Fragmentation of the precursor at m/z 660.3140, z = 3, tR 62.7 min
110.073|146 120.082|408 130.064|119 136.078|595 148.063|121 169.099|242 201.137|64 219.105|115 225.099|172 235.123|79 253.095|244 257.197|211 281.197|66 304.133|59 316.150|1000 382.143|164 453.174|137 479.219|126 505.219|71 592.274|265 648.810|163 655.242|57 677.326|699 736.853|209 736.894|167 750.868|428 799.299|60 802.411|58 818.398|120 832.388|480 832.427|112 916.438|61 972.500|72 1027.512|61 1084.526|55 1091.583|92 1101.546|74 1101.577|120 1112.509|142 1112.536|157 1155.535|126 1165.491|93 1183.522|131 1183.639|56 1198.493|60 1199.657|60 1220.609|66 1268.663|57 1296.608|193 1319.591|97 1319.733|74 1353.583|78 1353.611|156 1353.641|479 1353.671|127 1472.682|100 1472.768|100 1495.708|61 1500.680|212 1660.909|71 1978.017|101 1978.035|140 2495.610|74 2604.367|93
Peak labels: y1 (148.063) | y2 (219.105) | y3 (316.150) | y4 (479.219) | b2 (253.095) | b3 (382.143) | b4 (453.174) | b9 (1112.509) | b10 (1183.522) | b10^2 (592.274) | b11 (1296.608) | b11^2 (648.810) | b12 (1353.641) | b12^2 (677.326) | b13 (1500.680) | b13^2 (750.868) | b14^2 (832.388) | b16^2 (916.438) | b10-H2O (1165.491) | a2 (225.099) | a10 (1155.535) | internal PA (169.099) | immonium H (110.073) | immonium F (120.082) | immonium Y (136.078)
Top candidate: DHEATLRCWALGFYPAE [99%]
Mods: none | Calculated monoisotopic mass: 1977.9043 Da | Bond coverage: 11 of 16 | Observed mass: 1977.920 Da

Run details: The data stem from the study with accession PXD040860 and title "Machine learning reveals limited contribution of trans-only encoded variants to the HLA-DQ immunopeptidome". Sample species: Homo sapiens. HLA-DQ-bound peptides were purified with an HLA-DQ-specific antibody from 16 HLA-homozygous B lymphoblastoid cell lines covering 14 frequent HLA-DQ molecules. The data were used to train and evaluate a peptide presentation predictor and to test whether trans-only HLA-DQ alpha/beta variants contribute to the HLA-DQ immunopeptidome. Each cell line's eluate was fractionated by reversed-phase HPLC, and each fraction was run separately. Sample preparation did not include digestion with a protease. The data come from TripleTOF 5600.